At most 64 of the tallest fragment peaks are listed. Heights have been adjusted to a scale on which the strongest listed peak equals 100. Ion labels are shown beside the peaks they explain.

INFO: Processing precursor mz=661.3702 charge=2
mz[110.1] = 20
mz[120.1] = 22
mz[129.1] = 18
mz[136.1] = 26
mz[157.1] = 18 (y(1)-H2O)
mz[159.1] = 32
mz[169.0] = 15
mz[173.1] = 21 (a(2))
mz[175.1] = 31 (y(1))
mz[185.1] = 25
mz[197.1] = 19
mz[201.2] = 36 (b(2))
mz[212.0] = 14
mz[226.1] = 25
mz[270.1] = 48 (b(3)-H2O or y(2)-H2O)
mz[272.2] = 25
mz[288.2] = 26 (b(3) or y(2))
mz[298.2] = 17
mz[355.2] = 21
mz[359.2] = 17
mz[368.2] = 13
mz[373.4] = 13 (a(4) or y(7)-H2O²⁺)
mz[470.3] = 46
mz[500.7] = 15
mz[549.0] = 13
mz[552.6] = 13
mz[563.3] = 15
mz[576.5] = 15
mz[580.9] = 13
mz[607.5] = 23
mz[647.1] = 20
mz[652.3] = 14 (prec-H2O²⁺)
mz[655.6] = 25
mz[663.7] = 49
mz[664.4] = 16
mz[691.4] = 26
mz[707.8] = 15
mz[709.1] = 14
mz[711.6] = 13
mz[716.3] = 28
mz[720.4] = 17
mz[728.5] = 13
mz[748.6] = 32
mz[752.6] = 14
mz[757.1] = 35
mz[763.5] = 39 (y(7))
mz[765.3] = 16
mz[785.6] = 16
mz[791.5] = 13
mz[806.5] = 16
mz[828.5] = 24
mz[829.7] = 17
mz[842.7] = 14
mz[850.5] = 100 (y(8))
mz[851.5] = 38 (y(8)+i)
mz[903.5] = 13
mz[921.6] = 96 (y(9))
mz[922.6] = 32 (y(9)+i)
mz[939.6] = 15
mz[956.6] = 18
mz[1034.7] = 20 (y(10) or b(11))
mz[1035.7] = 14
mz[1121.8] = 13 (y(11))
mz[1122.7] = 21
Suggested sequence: LSSLASTSLSSLR (99%)
Modified residues: none; Intensity explained: 36%; Bonds covered: 5 of 12; Species: Toxoplasma gondii; Neutral mass: 1320.726 Da; Residues whose order the peaks leave open: L1-S2, S3-L4, T7-L12

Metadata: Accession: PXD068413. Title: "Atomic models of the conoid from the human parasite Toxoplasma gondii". Sample source (organism): Toxoplasma gondii. The protease here was trypsin. The mass spectrometer was Orbitrap Eclipse. Expect fragment mass errors of up to 0.5 m/z.